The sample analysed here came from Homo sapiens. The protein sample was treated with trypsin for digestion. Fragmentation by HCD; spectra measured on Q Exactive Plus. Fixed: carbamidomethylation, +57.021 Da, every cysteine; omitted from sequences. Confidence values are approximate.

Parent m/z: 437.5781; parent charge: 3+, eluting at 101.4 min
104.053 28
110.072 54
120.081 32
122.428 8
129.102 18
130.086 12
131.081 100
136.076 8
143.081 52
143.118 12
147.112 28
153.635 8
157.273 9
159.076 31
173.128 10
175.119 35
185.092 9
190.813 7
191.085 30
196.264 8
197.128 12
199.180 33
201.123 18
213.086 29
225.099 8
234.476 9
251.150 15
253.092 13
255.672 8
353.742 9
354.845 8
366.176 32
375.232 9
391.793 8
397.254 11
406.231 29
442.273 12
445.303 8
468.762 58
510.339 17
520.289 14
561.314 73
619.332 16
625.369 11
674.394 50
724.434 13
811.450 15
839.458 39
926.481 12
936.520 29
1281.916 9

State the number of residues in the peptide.
11 residues in total.

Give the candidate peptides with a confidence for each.
SALLDHIWVTR
Estimated confidence: 0.99

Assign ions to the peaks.
mz,ion
110.072,Imm-H
131.081,a2
159.076,b2
175.119,y1
366.176,internal-LDH
375.232,y3
406.231,y6++
520.289,y8++
561.314,y4
619.332,b6-H2O
674.394,y5
811.450,y6
926.481,y7